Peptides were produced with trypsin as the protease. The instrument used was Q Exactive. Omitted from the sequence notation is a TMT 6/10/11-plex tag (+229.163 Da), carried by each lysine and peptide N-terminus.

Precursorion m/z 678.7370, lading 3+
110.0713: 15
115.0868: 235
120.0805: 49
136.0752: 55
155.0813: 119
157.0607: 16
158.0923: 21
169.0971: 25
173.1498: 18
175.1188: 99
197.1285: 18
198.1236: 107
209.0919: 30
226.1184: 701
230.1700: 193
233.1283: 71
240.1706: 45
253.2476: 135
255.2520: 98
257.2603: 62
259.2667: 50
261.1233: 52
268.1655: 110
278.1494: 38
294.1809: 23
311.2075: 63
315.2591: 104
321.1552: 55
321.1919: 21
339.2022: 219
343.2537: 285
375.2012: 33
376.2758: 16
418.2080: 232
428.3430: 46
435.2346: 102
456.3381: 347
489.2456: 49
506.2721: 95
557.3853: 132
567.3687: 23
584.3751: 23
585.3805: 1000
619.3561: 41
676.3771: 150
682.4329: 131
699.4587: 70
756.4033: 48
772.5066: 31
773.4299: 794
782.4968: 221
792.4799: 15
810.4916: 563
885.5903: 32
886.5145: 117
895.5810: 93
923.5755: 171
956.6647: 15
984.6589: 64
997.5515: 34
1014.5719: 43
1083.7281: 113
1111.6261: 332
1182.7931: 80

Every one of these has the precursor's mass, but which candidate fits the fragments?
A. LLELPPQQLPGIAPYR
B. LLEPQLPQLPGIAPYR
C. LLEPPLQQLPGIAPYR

Best fit: B
Number of matched b and y ions: 11 for A, 15 for B and 12 for C.

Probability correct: 0.99
Fragment assignments:
  136.0752 imm. Y
  155.0813 int. PG
  158.0923 y1-NH3+
  169.0971 int. AP
  175.1188 y1+
  198.1236 int. PQ-CO
  226.1184 int. PQ
  230.1700 tag ion
  233.1283 int. PY-CO
  261.1233 int. PY
  268.1655 int. LPG
  315.2591 a1+
  321.1552 y2-NH3+
  339.2022 int. PQL
  343.2537 b1+
  418.2080 y3-NH3+
  428.3430 a2+
  435.2346 y3+
  456.3381 b2+
  489.2456 y4-NH3+
  506.2721 y4+
  557.3853 a3+
  567.3687 b3-H2O+
  585.3805 b3+
  619.3561 y5+
  676.3771 y6+
  682.4329 b4+
  756.4033 y7-NH3+
  773.4299 y7+
  782.4968 a5+
  792.4799 b5-H2O+
  810.4916 b5+
  886.5145 y8+
  895.5810 a6+
  923.5755 b6+
  997.5515 y9-NH3+
  1014.5719 y9+
  1111.6261 y10+